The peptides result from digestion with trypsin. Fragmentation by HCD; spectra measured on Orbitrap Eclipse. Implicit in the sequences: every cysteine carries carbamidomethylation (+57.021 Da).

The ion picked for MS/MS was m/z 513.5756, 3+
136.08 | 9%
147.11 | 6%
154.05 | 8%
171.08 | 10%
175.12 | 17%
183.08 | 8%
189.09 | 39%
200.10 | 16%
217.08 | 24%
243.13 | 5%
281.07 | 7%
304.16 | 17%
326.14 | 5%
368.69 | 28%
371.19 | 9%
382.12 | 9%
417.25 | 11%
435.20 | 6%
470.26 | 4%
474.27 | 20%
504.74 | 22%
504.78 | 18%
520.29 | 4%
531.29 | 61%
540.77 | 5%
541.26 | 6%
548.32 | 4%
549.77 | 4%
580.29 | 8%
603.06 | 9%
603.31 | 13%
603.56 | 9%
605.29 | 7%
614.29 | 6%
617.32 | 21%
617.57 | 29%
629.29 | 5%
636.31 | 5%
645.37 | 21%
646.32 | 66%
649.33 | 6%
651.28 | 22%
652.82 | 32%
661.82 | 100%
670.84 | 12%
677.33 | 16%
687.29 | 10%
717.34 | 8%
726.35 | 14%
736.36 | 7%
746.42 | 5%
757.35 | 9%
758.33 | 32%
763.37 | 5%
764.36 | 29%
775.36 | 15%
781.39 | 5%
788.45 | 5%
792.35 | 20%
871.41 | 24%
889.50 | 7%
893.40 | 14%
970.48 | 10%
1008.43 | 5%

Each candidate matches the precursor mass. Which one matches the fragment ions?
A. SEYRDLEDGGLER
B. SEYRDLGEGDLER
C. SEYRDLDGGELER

(A)
Matches (b and y ions) = 16 for A, 11 for B and 12 for C.

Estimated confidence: 0.99
Explained peaks: imm(Y) at 136.08 | y1 at 175.12 | a2 at 189.09 | b2 at 217.08 | int LE at 243.13 | y2 at 304.16 | b5++ at 326.14 | y3 at 417.25 | int YRD at 435.20 | y4 at 474.27 | y5 at 531.29 | y10++ at 580.29 | y6-NH3 at 629.29 | y6 at 646.32 | b5 at 651.28 | y11-H2O++ at 652.82 | y11++ at 661.82 | y12-H2O++ at 717.34 | y12++ at 726.35 | a6 at 736.36 | y7-H2O at 757.35 | y7-NH3 at 758.33 | b6 at 764.36 | y7 at 775.36 | y8-NH3 at 871.41 | b7 at 893.40 | b8 at 1008.43